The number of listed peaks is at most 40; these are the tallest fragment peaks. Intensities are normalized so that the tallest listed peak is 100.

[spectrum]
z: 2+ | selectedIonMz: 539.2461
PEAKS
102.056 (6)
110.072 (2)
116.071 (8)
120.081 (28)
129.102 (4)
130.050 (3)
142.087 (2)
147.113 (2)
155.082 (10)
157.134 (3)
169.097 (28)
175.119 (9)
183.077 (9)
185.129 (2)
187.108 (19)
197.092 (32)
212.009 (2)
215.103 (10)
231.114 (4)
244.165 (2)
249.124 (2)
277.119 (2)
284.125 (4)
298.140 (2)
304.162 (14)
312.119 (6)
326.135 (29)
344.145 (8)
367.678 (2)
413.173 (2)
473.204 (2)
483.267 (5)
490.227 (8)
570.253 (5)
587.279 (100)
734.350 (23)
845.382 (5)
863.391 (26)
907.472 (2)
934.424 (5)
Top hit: E[Methyl]AEFPGEER, 90%
Calculated monoisotopic mass: 1076.4775 Da | Precursor error: +0.2 ppm | Explained intensity: 82% | Cleavages seen: 7 of 8 | Source protein: 2,3-bisphosphoglycerate-independent phosphoglycerate mutase (gpmI, P39773) | Location: 349-357 | Taxon: Bacillus subtilis | Stretches of unproven order: G6-E7
Ions assigned: imm. E (102.056), a1 (116.071), imm. F (120.081), internal PG (155.082), y1 (175.119), a2 (187.108), b2-H2O (197.092), b2 (215.103), internal EF-CO (249.124), internal EF (277.119), internal PGE (284.125), y2 (304.162), b3-H2O (326.135), b3 (344.145), y6 2+ (367.678), b4-H2O (473.204), y4 (490.227), b5-H2O (570.253), y5 (587.279), y6 (734.350), y7-H2O (845.382), y7 (863.391), y8 (934.424)

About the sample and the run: Organism: Bacillus subtilis subsp. subtilis str. 168. Sample conditions: strain: 168. Enzyme used for proteolysis: trypsin. MS instrument: Q Exactive.